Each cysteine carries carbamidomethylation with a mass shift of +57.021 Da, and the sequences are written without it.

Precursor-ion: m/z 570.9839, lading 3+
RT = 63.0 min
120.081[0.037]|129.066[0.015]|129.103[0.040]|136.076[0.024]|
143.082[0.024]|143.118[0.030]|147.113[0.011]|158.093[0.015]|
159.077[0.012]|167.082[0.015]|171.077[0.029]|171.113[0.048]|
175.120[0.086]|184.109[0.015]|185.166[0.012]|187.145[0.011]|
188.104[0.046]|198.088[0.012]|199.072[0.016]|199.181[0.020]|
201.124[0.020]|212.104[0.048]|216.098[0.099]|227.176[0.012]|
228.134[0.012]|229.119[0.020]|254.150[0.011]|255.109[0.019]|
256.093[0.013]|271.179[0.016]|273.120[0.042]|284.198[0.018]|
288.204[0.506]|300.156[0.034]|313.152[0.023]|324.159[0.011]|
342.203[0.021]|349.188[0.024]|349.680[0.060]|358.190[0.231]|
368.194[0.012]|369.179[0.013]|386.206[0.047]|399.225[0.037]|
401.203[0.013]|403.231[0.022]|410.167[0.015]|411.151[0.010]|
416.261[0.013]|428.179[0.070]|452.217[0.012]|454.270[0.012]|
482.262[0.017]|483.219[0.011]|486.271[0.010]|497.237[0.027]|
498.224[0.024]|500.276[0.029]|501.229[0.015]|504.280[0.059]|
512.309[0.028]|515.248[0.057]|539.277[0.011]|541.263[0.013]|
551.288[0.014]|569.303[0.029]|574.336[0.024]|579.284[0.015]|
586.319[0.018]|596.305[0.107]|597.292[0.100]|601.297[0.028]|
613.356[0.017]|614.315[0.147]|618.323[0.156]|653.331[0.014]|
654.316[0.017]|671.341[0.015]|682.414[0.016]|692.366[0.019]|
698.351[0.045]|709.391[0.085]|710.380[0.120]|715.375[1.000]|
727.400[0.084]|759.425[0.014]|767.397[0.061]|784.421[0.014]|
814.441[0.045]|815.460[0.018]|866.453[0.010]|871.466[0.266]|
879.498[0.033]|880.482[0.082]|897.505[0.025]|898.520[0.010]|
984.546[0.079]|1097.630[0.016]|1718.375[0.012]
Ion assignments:
ion	m/z
y1 +R	175.120
y2 +L	288.204
y3 +D	403.231
y4 +T	504.280
y5 +N	618.323
y6 +P	715.375
y6 2+	358.190
y7 +V	814.441
y8 +G	871.466
y9 +I	984.546
y10 +I	1097.630
b2 +NT	216.098
b3 +G	273.120
b4 +I	386.206
b5 +E	515.248
b6 +V	614.315
b7 +I	727.400
b9 +IG	897.505
y1-NH3	158.093
y2-NH3	271.179
y4-H2O	486.271
y5-NH3	601.297
y6-NH3	698.351
y6-H2O 2+	349.188
y6-NH3 2+	349.680
b2-H2O	198.088
b2-NH3	199.072
b3-H2O	255.109
b3-NH3	256.093
b4-H2O	368.194
b4-NH3	369.179
b5-H2O	497.237
b5-NH3	498.224
b6-H2O	596.305
b6-NH3	597.292
b7-H2O	709.391
b7-NH3	710.380
b9-H2O	879.498
b9-NH3	880.482
a2	188.104
a6	586.319
GI-CO internal	143.118
TG internal	159.077
GI internal	171.113
PN-CO internal	184.109
II-CO internal	199.181
EV-CO internal	201.124
PN internal	212.104
II internal	227.176
EV internal	229.119
GVP internal	254.150
IIG internal	284.198
GIE internal	300.156
PNT internal	313.152
IEV internal	342.203
GIEV internal	399.225
TGIE internal	401.203
PNTD internal	428.179
PNTDL internal	541.263
Rank 1: NTGIEVIIGVPNTDLR (0.99)
Intensity explained: 86%; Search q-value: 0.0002; Measured neutral mass: 1709.930 Da

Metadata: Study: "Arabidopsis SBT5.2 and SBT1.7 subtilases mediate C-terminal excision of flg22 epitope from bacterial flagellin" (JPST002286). The study sought Arabidopsis apoplastic proteases that cleave bacterial flagellin at the C-terminus of the flg22 epitope. Proteins secreted into submerged culture medium were separated by native two-dimensional electrophoresis, active gel pieces were found with a fluorescence-quenching substrate and identified by in-gel digestion proteomics. Flagellin digests made with medium from wild-type and subtilase mutant plants were compared, and the leaf apoplast proteome was compared with the submerged culture medium proteome. The sample: organism: Arabidopsis thaliana; strain: Columbia; material: submerged culture medium; genotype: wild type; medium: B5 liquid medium with 1% sucrose; extract: Lys-C/trypsin digest. Proteolysis was carried out with trypsin. The instrument in this experiment was Q Exactive; ions were fragmented by HCD.